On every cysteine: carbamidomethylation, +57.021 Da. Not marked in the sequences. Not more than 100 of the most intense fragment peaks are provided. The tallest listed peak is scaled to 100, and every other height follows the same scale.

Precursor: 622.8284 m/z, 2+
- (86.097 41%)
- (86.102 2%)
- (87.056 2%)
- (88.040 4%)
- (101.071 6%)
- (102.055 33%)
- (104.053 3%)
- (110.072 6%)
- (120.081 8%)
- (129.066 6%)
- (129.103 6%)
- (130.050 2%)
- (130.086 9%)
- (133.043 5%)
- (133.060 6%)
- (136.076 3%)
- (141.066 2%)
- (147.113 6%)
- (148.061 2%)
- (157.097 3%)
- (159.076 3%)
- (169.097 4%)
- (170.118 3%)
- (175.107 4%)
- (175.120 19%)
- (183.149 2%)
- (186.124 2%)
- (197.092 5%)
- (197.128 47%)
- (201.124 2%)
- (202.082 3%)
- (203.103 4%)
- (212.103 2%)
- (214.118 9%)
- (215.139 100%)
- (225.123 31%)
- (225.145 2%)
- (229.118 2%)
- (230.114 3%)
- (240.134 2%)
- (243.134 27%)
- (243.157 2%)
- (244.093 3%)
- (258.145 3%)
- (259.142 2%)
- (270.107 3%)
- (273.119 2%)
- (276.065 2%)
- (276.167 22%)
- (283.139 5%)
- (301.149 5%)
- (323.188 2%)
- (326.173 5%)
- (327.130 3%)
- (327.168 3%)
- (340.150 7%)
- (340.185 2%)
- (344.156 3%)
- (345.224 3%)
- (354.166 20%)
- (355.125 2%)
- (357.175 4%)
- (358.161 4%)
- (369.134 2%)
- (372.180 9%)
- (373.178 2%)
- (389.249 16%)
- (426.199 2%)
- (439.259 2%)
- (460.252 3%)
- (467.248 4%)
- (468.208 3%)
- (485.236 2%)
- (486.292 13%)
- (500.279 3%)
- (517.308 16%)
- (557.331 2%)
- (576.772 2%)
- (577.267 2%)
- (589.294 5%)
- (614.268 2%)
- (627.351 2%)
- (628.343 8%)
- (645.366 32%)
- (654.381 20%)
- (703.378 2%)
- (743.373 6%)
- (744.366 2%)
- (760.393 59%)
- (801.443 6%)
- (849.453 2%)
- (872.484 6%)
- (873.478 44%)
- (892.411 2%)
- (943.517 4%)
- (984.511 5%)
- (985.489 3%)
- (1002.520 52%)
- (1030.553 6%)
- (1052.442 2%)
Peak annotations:
imm(L/I): 86.10
imm(N): 87.06
imm(Q): 101.07
a1+: 102.06
b1+: 130.05
y1+: 175.12
internal-QT-H2O: 212.10
a2+: 215.14
b2-H2O+: 225.12
internal-QT: 230.11
b2+: 243.13
internal-EN: 244.09
y2-NH3+: 259.14
y2+: 276.17
b3-H2O+: 354.17
internal-IEN: 357.18
b3+: 372.18
b3+ 13C: 373.18
b4-H2O+: 467.25
internal-ENLQ: 485.24
y4-NH3+: 500.28
y4+: 517.31
y6-NH3+: 743.37
y6-NH3+ 13C: 744.37
y6+: 760.39
y7+: 873.48
y8-H2O+: 984.51
y8-NH3+: 985.49
y8+: 1002.52
Top hit: (+42.01)-SIEIENLQTR
Match confidence: probable
Also possible: none found
Molecular formula: C52H89N15O20
Precursor mass error: +1.1 ppm
Cleavages seen: 7 of 9
Protein match: Rab11 family-interacting protein 3 (RAB11FIP3, O75154)
Protein's organism: Homo sapiens
Stretches of unproven order: E5-N6, L7-Q8

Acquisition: Species sampled: Homo sapiens. Instrument for these spectra: Q Exactive.